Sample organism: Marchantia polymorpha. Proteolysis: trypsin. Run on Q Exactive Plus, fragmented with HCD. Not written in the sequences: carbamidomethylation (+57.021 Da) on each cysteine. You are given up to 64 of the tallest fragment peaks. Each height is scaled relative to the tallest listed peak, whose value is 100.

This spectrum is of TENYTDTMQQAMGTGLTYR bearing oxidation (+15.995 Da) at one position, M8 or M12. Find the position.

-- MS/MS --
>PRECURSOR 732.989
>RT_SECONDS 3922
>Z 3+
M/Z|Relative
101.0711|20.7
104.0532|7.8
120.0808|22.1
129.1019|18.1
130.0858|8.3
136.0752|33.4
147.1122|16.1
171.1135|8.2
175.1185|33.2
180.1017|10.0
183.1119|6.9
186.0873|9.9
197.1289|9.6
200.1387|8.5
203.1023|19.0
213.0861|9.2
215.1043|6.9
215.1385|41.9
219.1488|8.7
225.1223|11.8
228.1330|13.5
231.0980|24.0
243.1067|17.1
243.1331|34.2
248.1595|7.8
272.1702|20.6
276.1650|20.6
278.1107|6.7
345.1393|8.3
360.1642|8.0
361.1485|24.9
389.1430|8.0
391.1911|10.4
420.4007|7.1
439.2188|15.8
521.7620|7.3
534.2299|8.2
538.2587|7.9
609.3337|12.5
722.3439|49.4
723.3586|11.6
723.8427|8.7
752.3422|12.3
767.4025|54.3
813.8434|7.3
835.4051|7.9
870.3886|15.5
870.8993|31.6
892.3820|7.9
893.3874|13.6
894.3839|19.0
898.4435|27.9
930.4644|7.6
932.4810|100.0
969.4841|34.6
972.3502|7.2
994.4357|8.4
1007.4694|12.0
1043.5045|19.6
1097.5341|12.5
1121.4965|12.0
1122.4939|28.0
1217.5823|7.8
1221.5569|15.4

The site is M8: TENYTDTM[Oxidation]QQAMGTGLTYR. A modification at M8 accounts for y8 at 898.4435, y9 at 969.4841 and y10 at 1097.5341, whereas one at M12 does not.

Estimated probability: 0.99
Assignments: Imm-Q 101.07; Imm-M 104.05; Imm-Y 136.08; y1 175.12; a2 203.10; b2-H2O 213.09; b2 231.10; b3 345.14; y5 609.33; y7 767.40; y8 898.44; y9 969.48; b8 972.35; y10 1097.53